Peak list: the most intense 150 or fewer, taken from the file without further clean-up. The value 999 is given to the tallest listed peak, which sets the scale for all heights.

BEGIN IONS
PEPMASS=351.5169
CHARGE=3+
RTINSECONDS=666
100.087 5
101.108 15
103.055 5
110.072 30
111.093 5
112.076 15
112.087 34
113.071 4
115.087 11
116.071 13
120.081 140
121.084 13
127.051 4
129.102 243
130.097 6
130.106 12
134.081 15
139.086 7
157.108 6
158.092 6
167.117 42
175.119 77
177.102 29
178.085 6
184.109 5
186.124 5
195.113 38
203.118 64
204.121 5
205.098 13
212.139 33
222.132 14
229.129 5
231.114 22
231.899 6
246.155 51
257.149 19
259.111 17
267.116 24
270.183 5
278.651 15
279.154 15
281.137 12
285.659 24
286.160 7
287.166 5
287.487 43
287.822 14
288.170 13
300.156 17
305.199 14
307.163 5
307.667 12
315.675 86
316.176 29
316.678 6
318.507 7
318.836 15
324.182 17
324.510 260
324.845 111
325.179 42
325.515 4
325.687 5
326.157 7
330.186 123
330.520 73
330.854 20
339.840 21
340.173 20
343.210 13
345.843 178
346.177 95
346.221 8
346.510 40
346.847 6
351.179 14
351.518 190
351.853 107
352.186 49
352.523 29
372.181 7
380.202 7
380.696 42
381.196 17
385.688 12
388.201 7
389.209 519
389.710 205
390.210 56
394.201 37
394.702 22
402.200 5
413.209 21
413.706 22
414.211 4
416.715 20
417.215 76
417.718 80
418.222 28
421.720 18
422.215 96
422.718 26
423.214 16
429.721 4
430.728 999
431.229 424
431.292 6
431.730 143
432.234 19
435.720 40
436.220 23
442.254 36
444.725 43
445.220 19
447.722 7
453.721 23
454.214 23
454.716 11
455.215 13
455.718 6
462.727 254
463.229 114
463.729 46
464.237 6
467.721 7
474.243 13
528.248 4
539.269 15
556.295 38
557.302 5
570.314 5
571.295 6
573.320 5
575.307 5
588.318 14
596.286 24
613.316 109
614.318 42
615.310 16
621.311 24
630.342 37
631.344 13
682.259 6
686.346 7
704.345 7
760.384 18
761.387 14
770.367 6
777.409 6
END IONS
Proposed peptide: KM(ox)FGNGRAR
Probability: 0.99
Chemical formula: C43H73N17O12S; Cleavages seen: 6 of 8; Species: Homo sapiens
Fragment ions: 175.119 -> y1 +R, 246.155 -> y2 +A, 573.320 -> y5 +NGR, 630.342 -> y6 +G, 315.675 -> y6++, 777.409 -> y7 +F, 389.209 -> y7++, 462.727 -> y8++ +M(ox), 157.108 -> y1-H2O, 158.092 -> y1-NH3, 229.129 -> y2-NH3, 442.254 -> y4-NH3, 556.295 -> y5-NH3, 278.651 -> y5-NH3++, 613.316 -> y6-NH3, 307.163 -> y6-NH3++, 760.384 -> y7-NH3, 380.696 -> y7-NH3++, 430.728 -> y8-CH4SO++, 454.214 -> y8-NH3++, 212.139 -> b2-CH4SO, 259.111 -> b2-NH3, 101.108 -> a1, 330.186 -> precursor-CH4SO+++, 345.843 -> precursor-NH3+++, 351.518 -> precursor+++, 112.087 -> Imm-R-NH3, 120.081 -> Imm-F, 121.084 -> Imm-F M+1, 316.176 -> y6++ M+1, 316.678 -> y6++ M+2, 330.520 -> precursor-CH4SO+++ M+1, 330.854 -> precursor-CH4SO+++ M+2, 346.177 -> precursor-NH3+++ M+1, 346.510 -> precursor-NH3+++ M+2, 346.847 -> precursor-NH3+++ M+3, 351.853 -> precursor+++ M+1, 352.186 -> precursor+++ M+2, 352.523 -> precursor+++ M+3, 381.196 -> y7-NH3++ M+1, 389.710 -> y7++ M+1, 390.210 -> y7++ M+2, 431.229 -> y8-CH4SO++ M+1, 431.730 -> y8-CH4SO++ M+2, 432.234 -> y8-CH4SO++ M+3, 454.716 -> y8-NH3++ M+1, 463.229 -> y8++ M+1, 463.729 -> y8++ M+2, 557.302 -> y5-NH3 M+1, 614.318 -> y6-NH3 M+1, 631.344 -> y6 M+1, 761.387 -> y7-NH3 M+1

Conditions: Source organism: Homo sapiens. HLA class I complexes immunoaffinity purified from cells, peptides eluted; some samples SILAC labelled or SCX fractionated; LC-MS/MS on Q Exactive. Experimental condition: strain: HCC1143; material: cells; extract: HLA class I bound peptides (immunoprecipitation); method: Q Exactive. Fragmentation used: HCD.